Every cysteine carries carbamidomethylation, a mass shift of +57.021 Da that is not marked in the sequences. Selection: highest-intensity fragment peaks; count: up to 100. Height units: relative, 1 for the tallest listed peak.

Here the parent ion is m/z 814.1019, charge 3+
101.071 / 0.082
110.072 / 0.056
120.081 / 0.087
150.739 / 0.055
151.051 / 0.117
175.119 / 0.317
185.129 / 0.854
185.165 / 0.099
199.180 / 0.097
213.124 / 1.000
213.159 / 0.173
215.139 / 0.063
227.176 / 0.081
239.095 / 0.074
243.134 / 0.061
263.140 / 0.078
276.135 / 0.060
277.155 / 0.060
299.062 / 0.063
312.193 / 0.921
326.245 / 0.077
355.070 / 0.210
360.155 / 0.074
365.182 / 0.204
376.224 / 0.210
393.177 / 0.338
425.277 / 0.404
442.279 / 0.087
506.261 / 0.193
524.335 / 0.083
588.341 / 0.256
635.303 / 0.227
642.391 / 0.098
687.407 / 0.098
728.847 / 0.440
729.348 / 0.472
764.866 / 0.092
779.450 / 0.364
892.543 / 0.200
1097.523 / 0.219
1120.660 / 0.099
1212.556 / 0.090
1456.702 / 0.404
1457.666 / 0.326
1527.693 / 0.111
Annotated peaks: 175.119 is y1, 524.335 is y4, 1097.523 is y9, 1212.556 is y10, 1456.702 is y12, 728.847 is y12^2, 213.124 is b2, 312.193 is b3, 425.277 is b4, 588.341 is b5, 687.407 is b6, 185.129 is a2, 185.165 is int. VL-28, 199.180 is int. IL-28, 213.159 is int. VL, 227.176 is int. IL, 263.140 is int. YV, 277.155 is int. LY, 326.245 is int. VIL, 360.155 is int. PFD, 376.224 is int. VLY, 101.071 is imm Q, 110.072 is imm H, 120.081 is imm F, 729.348 is y12^2 isotope
Sequence: [+26.0157]-SVVLYVILAPFDNEQSDLVHR (0.85); other (0.15)
PTMs: an acetaldehyde adduct on the N-terminus; Monoisotopic mass: 2439.2798 Da; Precursor mass error: +1.7 ppm; Cleavages seen: 10 of 20; Residues whose order the peaks leave open: S1-V2, I7-A9, P10-F11, N13-D17, L18-H20

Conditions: Derived from Homo sapiens. Sample details: strain: HCT116; material: cells; genotype: PSMD6-EGFP-3xFLAG knock-in (homozygous); treatment: formaldehyde cross-linking 0.2%; extract: anti-FLAG pull-down, FLAG peptide elution. Proteins were subjected to digestion with trypsin. Instrument: Q Exactive; fragmentation: HCD.